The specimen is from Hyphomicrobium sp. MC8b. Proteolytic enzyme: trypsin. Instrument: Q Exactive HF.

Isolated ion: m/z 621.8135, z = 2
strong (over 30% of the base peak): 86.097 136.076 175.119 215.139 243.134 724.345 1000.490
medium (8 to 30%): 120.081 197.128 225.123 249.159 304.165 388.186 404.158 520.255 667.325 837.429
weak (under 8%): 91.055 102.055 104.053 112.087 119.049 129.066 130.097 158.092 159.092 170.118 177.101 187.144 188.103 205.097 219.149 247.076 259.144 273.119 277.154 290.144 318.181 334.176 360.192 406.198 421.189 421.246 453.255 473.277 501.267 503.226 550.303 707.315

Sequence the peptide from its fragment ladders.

Precursor: m/z 621.8135; charge: 2+; neutral mass: 1241.612 Da.

y-ion series, C-terminus onward, starting at 19.018 (water plus a proton):
y1 175.119: +156.101 = R
y2 290.144: +115.025 = D
y3 421.189: +131.045 = M
y4 520.255: +99.066 = V
y5 667.325: +147.070 = F
y6 724.345: +57.020 = G
y7 837.429: +113.084 = L/I
y8 1000.490: +163.061 = Y
Step from the last y ion to MH+: 242.13 = maybe E + L/I, or K + N; order not shown

b series, N-terminal end first, starting from the mass of a proton (1.007):
b2 243.134: +242.127 = maybe E + L/I, or K + N; order not shown
b3 406.198: +163.064 = Y

From these steps alone: [242.127 Da]YLGFVMDR. Mass does not tell L from I, so L stands for either.

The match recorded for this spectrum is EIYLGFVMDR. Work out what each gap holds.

242.127 Da is EI, whose residues add up to 242.127.
Its calculated mass is 1241.611 Da, and the precursor gives 1241.612.

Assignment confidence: confident
Annotation: y1 at 175.12, y2 at 290.14, y3 at 421.19, y4 at 520.26, y5 at 667.33, y6 at 724.35, y7 at 837.43, y8 at 1000.49, b2 at 243.13, b3 at 406.20, y1-NH3 at 158.09, y2-NH3 at 273.12, y3-NH3 at 404.16, y4-NH3 at 503.23, y6-NH3 at 707.32, b2-H2O at 225.12, b3-H2O at 388.19, b4-H2O at 501.27, a1 at 102.06, a2 at 215.14, GF-CO internal at 177.10, GF internal at 205.10, MD internal at 247.08, IY-CO internal at 249.16, IY internal at 277.15, GFV internal at 304.17, LGF internal at 318.18, YLG internal at 334.18, imm(L/I) at 86.10, imm(M) at 104.05, imm(R-NH3) at 112.09, imm(F) at 120.08, imm(Y) at 136.08